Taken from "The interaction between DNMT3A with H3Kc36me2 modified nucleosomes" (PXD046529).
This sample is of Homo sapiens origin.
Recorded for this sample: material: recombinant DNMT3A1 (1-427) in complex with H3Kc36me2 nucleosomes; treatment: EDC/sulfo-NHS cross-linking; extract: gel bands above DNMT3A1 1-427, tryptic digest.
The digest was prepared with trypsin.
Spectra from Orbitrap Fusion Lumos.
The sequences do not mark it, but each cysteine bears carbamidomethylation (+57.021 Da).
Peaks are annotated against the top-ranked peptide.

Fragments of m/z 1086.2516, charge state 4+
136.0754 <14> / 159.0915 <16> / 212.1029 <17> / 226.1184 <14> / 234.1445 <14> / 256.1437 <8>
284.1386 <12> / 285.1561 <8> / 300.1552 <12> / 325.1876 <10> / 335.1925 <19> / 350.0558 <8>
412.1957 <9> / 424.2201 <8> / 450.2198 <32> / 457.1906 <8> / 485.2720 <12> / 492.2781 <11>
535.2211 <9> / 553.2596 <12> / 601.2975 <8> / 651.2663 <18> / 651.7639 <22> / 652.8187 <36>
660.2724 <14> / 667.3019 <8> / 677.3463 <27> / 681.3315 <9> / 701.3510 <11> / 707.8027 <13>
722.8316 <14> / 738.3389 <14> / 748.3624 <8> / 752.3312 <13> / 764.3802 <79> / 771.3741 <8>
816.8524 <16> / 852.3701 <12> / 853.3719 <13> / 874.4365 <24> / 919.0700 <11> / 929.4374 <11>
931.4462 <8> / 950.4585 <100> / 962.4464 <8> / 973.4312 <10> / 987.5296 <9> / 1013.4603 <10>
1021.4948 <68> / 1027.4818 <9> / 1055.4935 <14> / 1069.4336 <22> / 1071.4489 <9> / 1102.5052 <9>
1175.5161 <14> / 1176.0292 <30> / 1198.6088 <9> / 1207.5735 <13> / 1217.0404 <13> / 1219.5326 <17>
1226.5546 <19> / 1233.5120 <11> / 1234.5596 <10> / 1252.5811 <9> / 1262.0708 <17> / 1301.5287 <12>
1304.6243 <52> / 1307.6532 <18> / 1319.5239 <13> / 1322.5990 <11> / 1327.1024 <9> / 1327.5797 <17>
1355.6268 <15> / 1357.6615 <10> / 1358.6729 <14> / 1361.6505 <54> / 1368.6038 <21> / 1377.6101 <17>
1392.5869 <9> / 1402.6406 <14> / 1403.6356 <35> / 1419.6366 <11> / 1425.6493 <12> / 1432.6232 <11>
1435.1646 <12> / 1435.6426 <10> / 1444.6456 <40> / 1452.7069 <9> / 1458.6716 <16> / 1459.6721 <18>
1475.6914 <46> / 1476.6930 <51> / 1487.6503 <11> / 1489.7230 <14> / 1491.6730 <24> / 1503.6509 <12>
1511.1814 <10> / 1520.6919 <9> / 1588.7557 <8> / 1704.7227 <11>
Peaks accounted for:
* 234.1445 = y2 +SK
* 335.1925 = y3 +T
* 450.2198 = y4 +D
* 677.3463 = y6 +NI
* 764.3802 = y7 +S
* 950.4585 = y8 +W
* 1021.4948 = y9 +A
* 1207.5735 = y10 +W
* 1304.6243 = y11 +P
* 652.8187 = y11(2+)
* 1361.6505 = y12 +G
* 681.3315 = y12(2+)
* 1475.6914 = y13 +N
* 1588.7557 = y14 +I
* 285.1561 = b2 +NK[+42.0106]
* 553.2596 = b4 +HM
* 667.3019 = b5 +N
* 738.3389 = b6 +A
* 853.3719 = b7 +D
* 1069.4336 = b9 +TD
* 535.2211 = b9(2+)
* 1319.5239 = b11 +YS
* 660.2724 = b11(2+)
* 1432.6232 = b12 +I
* 1503.6509 = b13 +A
* 752.3312 = b13(2+)
* 816.8524 = b14(2+) +E
* 852.3701 = b15(2+) +A
* 1175.5161 = b21(2+)
* 1327.1024 = b24(2+) +TAM
* 1377.6101 = b25(2+) +T
* 1013.4603 = b28(3+) +ING
* 159.0915 = y3-18(2+)
* 1458.6716 = y13-17
* 1301.5287 = b11-18
* 651.2663 = b11-18(2+)
* 651.7639 = b11-17(2+)
* 707.8027 = b12-18(2+)
* 1102.5052 = b20-17(2+)
* 1217.0404 = b22-18(2+)
* 1368.6038 = b25-18(2+)
* 1425.6493 = b26-17(2+)
* 1511.1814 = b28-17(2+)
* 256.1437 = int(PW-28)
* 284.1386 = int(PW)
* 412.1957 = int(GPWA)
* 136.0754 = imm Y
* 1459.6721 = y13-17 iso1
* 1476.6930 = y13 iso1
Sequence: NK[+42.0106]HMNADTDYSIAEAAFNKGETAMTINGPWAWSNIDTSK
Probability correct: 0.85
Next best: none
Modified residues: acetylation on K2
Error: +0.7 ppm
Intensity explained: 61%
Source protein: Maltose/maltodextrin-binding periplasmic protein (malE, P0AEX9)